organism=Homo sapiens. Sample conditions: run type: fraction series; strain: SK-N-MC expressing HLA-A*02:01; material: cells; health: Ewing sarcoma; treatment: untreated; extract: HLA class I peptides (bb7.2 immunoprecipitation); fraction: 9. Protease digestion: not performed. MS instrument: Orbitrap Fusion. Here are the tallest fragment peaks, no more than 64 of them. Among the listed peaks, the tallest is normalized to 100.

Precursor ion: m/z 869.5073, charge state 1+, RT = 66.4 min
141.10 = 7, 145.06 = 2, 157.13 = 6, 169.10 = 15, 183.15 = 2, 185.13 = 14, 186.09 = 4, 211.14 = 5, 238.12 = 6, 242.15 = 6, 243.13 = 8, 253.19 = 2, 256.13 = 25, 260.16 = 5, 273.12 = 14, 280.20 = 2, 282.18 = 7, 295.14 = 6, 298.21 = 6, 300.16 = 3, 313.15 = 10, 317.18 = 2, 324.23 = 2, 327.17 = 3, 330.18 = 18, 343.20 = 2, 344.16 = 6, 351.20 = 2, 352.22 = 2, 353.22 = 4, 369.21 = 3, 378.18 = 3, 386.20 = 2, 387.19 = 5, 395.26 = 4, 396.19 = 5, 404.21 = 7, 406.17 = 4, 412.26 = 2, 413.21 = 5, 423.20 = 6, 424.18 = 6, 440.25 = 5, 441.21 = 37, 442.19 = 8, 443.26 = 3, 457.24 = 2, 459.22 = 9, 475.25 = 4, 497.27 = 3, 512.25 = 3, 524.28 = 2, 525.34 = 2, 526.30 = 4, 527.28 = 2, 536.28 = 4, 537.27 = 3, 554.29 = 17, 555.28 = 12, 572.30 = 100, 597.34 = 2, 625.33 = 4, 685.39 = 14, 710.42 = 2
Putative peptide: ALLPASGQI (0.98)
Elemental formula: C39H68N10O12; Calculated monoisotopic mass: 868.5018 Da; Mass error: -2.1 ppm; Share of listed intensity explained: 71%; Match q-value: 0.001; From protein: Exosome complex component RRP41 (EXOSC4, Q9NPD3); Position in protein: 188-196; Measured neutral mass: 868.500 Da; Order not fixed by the main ion series: A1-L2, Q8-I9
Peak labels:
141.10 = 7 "int. PA-CO", 145.06 = 2 "int. SG", 157.13 = 6 "a2", 169.10 = 15 "int. PA", 183.15 = 2 "int. LP-CO", 185.13 = 14 "b2", 186.09 = 4 "int. GQ", 211.14 = 5 "int. LP", 238.12 = 6 "int. PAS-H2O", 242.15 = 6 "y2-H2O", 243.13 = 8 "?", 253.19 = 2 "?", 256.13 = 25 "int. PAS", 260.16 = 5 "y2", 273.12 = 14 "int. SGQ", 280.20 = 2 "?", 282.18 = 7 "int. LPA", 295.14 = 6 "?", 298.21 = 6 "b3", 300.16 = 3 "?", 313.15 = 10 "int. PASG", 317.18 = 2 "y3", 324.23 = 2 "int. LLP", 327.17 = 3 "?", 330.18 = 18 "?", 343.20 = 2 "?", 344.16 = 6 "int. ASGQ", 351.20 = 2 "?", 352.22 = 2 "?", 353.22 = 4 "?", 369.21 = 3 "int. LPAS", 378.18 = 3 "?", 386.20 = 2 "y4-H2O", 387.19 = 5 "y4-NH3", 395.26 = 4 "b4", 396.19 = 5 "?", 404.21 = 7 "y4", 406.17 = 4 "?", 412.26 = 2 "?", 413.21 = 5 "?", 423.20 = 6 "?", 424.18 = 6 "?", 440.25 = 5 "?", 441.21 = 37 "int. PASGQ", 442.19 = 8 "?", 443.26 = 3 "?", 457.24 = 2 "y5-H2O", 459.22 = 9 "?", 475.25 = 4 "y5", 497.27 = 3 "?", 512.25 = 3 "?", 524.28 = 2 "?", 525.34 = 2 "?", 526.30 = 4 "?", 527.28 = 2 "?", 536.28 = 4 "?", 537.27 = 3 "?", 554.29 = 17 "y6-H2O", 555.28 = 12 "y6-NH3", 572.30 = 100 "y6", 597.34 = 2 "?", 625.33 = 4 "?", 685.39 = 14 "y7", 710.42 = 2 "?"